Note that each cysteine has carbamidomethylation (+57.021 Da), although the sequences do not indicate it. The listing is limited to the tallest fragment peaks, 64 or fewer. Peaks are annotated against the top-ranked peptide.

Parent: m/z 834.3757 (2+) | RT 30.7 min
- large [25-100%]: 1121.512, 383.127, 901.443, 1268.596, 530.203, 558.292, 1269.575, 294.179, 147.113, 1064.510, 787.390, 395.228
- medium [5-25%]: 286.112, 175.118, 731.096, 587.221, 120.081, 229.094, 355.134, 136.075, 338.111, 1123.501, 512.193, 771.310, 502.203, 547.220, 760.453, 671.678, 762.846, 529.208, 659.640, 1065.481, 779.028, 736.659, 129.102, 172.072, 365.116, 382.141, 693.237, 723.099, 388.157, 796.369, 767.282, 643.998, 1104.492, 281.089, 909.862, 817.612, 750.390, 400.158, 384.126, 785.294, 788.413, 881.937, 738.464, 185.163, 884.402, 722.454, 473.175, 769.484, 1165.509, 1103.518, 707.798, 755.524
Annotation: 120.081 -> immonium F, 129.102 -> y1-H2O, 136.075 -> immonium Y, 147.113 -> y1, 172.072 -> b3, 229.094 -> b4, 286.112 -> b5, 294.179 -> y2, 382.141 -> b6-H2O, 383.127 -> b6-NH3, 395.228 -> y3, 400.158 -> b6, 529.208 -> b7-H2O, 530.203 -> b7-NH3, 547.220 -> b7, 558.292 -> y4, 587.221 -> b8-NH3, 787.390 -> y6, 884.402 -> y7-NH3, 901.443 -> y7, 1064.510 -> y8, 1103.518 -> y9-H2O, 1104.492 -> y9-NH3, 1121.512 -> y9, 1268.596 -> y10
Match: GGGGGNFGYNTQYTFK
Probability correct: 99%
Modified residues: none | Calculated mass: 1666.7376 Da | Organism: Bacillus subtilis | Observed mass: 1666.737 Da | Order not shown by the fragments: T11-Q12

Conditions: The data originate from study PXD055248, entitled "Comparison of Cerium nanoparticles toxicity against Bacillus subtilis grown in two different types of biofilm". Sample organism: Bacillus subtilis. The sample: strain: NCIB3610. The digest was prepared with trypsin. Mass spectrometer used: Q Exactive.